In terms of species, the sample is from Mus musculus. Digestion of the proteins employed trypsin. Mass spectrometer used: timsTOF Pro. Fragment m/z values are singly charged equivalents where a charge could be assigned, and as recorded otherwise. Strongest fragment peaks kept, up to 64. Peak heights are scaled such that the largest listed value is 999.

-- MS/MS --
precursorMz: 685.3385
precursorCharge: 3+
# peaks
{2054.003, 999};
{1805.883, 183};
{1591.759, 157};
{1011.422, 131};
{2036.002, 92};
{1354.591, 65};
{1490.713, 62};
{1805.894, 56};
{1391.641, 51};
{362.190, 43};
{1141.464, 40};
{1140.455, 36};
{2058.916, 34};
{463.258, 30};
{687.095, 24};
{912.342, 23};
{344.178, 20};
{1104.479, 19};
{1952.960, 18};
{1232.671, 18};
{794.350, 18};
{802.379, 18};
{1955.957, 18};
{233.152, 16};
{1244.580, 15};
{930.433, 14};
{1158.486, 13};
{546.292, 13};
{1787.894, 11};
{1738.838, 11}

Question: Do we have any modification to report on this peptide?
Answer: Yes, the peptide bears hydroxyisobutyrylation on K3 and carbamidomethylation on C14.

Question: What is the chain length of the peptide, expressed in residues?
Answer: Peptide length = 16 residues.

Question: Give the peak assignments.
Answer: 794.350 (y(6)), 1244.580 (y(10)), 1391.641 (y(11)), 1490.713 (y(12)), 1805.883 (y(14)), 1952.960 (y(15)), 463.258 (b(3)), 1591.759 (b(13)), 1787.894 (y(14)-H2O), 546.292 (b(4)-H2O), 2054.003 (parent)

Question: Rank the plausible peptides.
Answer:
1. TFK[+86.0368]TVFAEHISDEC[+57.0215]KR [good]

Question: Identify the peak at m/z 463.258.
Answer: The ion observed at m/z 463.258 is b(3). It represents the first 3 residues (TFK), charge 1+.

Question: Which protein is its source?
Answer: Large ribosomal subunit protein uL3 (Rpl3, P27659), residues 101 to 116.

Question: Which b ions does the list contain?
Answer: b3 and b13.

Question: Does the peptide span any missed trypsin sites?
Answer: The peptide has 1, after K15.